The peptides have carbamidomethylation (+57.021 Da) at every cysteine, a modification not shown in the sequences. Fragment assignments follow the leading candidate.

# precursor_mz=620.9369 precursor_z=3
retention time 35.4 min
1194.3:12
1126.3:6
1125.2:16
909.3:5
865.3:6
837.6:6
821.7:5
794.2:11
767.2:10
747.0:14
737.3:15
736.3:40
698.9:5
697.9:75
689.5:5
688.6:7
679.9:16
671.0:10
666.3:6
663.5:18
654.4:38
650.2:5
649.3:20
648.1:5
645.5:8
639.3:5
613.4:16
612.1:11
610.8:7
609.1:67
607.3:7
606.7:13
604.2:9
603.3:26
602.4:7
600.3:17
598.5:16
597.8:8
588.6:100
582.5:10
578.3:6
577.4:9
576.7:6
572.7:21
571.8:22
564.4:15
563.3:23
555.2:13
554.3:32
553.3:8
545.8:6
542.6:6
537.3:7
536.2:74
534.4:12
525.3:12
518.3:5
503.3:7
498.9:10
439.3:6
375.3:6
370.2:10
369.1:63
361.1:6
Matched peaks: 588.6 (parent-H3PO4+++), 697.9 (b13-H3PO4++), 536.2 (y4), 369.1 (y3), 736.3 (y6), 654.4 (b12-H2O++), 554.3 (b10-H2O++), 563.3 (b10++), 649.3 (y5), 663.5 (b12++), 679.9 (y11++), 1125.2 (b10), 598.5 (y10++), 737.3 (y6 iso1), 747.0 (b13++), 606.7 (b11++), 534.4 (y9++), 525.3 (y9-H2O++), 794.2 (b7), 498.9 (b9++), 767.2 (y7-H3PO4 or y13++), 370.2 (y3 iso1), 597.8 (b11-H2O++), 503.3 (b5), 537.3 (y4 iso1), 666.3 (b6), 865.3 (y7), 1126.3 (b10 iso1), 518.3 (y4-H2O), 650.2 (y5 iso1), 909.3 (b8)
Possible sequences: {"LSQSSYQDSESLS(ph)PPR": 0.99}
Theoretical neutral mass: 1859.7939 Da | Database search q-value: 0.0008 | Source protein: Lamina-associated polypeptide 2, isoforms alpha/zeta (Tmpo, Q61033) | Location: 410-425 | Species: Mus musculus | Precursor neutral mass: 1859.789 Da | Residues whose order the peaks leave open: L1-S5, P14-R16

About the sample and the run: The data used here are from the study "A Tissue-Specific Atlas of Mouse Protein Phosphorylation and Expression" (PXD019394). Sampled organism(s): Mus musculus. The sample: run type: fraction series; material: testis; extract: phosphopeptides, SCX-IMAC enrichment; fraction: 4. The protease here was trypsin. The peptide ions were fragmented by CID; the mass spectrometer was LTQ Orbitrap. Fragment m/z values are accurate only to about 0.5.